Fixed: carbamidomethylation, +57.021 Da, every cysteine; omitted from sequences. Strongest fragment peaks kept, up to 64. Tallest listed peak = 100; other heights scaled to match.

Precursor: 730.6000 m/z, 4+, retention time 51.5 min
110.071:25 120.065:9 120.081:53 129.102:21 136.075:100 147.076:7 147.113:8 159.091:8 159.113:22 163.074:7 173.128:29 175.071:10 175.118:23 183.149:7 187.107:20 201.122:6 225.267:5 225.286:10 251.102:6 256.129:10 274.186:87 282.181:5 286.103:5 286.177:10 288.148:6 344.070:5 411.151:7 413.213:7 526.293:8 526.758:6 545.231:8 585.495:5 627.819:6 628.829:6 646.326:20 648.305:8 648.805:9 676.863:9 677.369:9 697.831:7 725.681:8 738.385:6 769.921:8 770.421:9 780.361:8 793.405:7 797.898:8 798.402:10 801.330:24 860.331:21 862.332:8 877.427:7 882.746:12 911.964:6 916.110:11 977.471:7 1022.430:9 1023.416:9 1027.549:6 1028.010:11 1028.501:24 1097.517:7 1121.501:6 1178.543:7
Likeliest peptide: SSVGSYFHTMVESLVGWGYTRGEDVR [highly likely]
PTMs: none
Error: +1.8 ppm
Bonds covered: 11 of 25
Protein match: Lysosomal phospholipase A and acyltransferase (PLA2G15, Q8NCC3)
Protein's organism: Homo sapiens
Observed mass: 2918.371 Da
Stretches of unproven order: V3-H8, V11-E12, S13-L14, G16-W17, G18-R21, G22-D24
Identified fragments: [(110.071, "Imm-H"), (120.081, "Imm-F"), (136.075, "Imm-Y"), (147.076, "a2"), (159.091, "Imm-W"), (159.113, "int SV-CO"), (173.128, "int SL-CO"), (175.071, "b2"), (175.118, "y1"), (187.107, "int SV"), (201.122, "int SL"), (251.102, "int SY"), (256.129, "b3-H2O"), (274.186, "y2"), (288.148, "y5(2+)"), (526.758, "y9(2+)"), (648.305, "y11(2+)"), (648.805, "y11(2+) iso1"), (697.831, "y12(2+)"), (797.898, "y14(2+)"), (798.402, "y14(2+) iso1"), (882.746, "b24(3+)"), (911.964, "y16(2+)"), (977.471, "y17(2+)"), (1028.010, "y18(2+)"), (1178.543, "b11-H2O")]

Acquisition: The sample was prepared from Homo sapiens. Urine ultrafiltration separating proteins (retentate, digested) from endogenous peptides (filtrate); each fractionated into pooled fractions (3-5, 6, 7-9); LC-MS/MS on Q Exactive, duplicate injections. Sample details: material: urine; clinical group: healthy; extract: protein fraction (ultrafiltration retentate, digested); fraction: fraction 7-9; method: LC-MS/MS, Q Exactive. Spectra were acquired by HCD fragmentation.